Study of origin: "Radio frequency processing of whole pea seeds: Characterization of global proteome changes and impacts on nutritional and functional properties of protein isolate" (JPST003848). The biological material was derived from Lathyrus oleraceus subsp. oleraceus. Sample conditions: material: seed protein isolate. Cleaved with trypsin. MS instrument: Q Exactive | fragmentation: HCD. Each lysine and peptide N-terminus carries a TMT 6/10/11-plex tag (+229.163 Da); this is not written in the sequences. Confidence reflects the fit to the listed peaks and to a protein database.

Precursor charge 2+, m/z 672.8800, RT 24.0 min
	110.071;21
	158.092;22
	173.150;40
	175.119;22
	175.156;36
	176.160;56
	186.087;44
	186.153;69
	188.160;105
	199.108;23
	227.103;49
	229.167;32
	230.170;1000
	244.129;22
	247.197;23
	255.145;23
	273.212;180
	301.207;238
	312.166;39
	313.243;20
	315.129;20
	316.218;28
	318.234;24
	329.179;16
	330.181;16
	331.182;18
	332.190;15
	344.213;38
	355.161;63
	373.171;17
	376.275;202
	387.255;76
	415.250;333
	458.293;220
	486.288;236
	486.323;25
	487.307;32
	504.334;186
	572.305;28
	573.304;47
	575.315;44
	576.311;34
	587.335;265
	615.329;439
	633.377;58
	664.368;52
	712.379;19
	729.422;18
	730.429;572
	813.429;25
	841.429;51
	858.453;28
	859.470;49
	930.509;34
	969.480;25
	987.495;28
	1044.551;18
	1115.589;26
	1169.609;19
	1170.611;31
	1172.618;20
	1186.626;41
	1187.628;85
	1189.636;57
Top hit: ANAEPEQK
Confidence in the match: 99%
Molecular formula: C52[13C]8H99N13[15N]2O19 | Precursor error: +0.3 ppm | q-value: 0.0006 | From protein: Convicilin (cvc, Q9M3X6) | Position in protein: 587-594 | Species: Pisum sativum | Order not fixed by the main ion series: none
Assignments:
  158.09 int. NA-CO
  186.09 int. NA
  199.11 int. EP-CO
  227.10 int. EP
  230.17 cleaved tag
  273.21 a1
  301.21 b1
  315.13 int. NAE
  355.16 int. PEQ
  376.28 y1
  387.26 a2
  415.25 b2
  458.29 a3
  486.29 b3
  486.32 y2-H2O
  487.31 y2-NH3
  504.33 y2
  587.34 a4
  615.33 b4
  633.38 y3
  664.37 precursor-NH3++
  712.38 b5
  730.43 y4
  813.43 a6
  841.43 b6
  859.47 y5
  930.51 y6
  969.48 b7
  1044.55 y7